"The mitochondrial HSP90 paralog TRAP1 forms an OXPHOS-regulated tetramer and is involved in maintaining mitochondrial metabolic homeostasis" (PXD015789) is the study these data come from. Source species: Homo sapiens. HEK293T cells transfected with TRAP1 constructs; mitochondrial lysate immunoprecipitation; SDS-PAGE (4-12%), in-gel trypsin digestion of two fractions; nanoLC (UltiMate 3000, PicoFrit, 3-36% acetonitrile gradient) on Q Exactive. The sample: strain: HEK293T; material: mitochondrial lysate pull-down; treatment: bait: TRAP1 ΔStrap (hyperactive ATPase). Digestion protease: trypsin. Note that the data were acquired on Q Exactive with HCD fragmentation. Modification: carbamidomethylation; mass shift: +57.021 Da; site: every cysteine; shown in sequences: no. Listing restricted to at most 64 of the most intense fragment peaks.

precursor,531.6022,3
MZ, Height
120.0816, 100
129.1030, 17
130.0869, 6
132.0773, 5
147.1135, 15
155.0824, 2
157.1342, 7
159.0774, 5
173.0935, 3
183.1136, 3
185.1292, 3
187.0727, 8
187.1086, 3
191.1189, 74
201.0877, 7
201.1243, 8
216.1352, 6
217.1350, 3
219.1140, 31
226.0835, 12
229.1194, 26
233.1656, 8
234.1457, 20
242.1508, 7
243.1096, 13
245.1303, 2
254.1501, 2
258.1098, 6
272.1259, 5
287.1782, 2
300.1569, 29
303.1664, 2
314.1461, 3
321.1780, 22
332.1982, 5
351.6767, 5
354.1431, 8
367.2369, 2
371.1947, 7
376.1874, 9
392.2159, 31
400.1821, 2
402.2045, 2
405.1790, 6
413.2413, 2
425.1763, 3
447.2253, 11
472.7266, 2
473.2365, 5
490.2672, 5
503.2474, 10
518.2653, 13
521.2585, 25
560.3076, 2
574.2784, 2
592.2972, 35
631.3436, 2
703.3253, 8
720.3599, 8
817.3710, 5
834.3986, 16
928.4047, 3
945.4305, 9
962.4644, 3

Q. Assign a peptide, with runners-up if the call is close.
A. AFLDALQNQAEASSK - high, 99%

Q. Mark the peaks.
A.
147.1135 y1
234.1457 y2
321.1780 y3
392.2159 y4
521.2585 y5
592.2972 y6
720.3599 y7
834.3986 y8
962.4644 y9
219.1140 b2
332.1982 b3
447.2253 b4
518.2653 b5
631.3436 b6
129.1030 y1-H2O
130.0869 y1-NH3
216.1352 y2-H2O
303.1664 y3-H2O
503.2474 y5-H2O
703.3253 y7-NH3
351.6767 y7-H2O²⁺
817.3710 y8-NH3
945.4305 y9-NH3
472.7266 y9-H2O²⁺
191.1189 a2
490.2672 a5
157.1342 int. AL-CO
159.0774 int. AS
173.0935 int. AE-CO
185.1292 int. AL
187.0727 int. DA
201.0877 int. AE
201.1243 int. LD-CO
229.1194 int. LD
242.1508 int. LQ
243.1096 int. QN
272.1259 int. AEA
300.1569 int. LDA
314.1461 int. NQA
376.1874 int. FLD
400.1821 int. QAEA
413.2413 int. LDAL
120.0816 F immonium

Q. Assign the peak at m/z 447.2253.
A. The signal at m/z 447.2253 is annotated b4: the first 4 residues (AFLD), charge 1+.

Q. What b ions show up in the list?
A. b2, b3, b4, b5 and b6.

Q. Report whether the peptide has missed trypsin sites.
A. Count: 0.

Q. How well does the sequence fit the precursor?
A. Against the calculated m/z of 531.6020, the error is +0.4 ppm.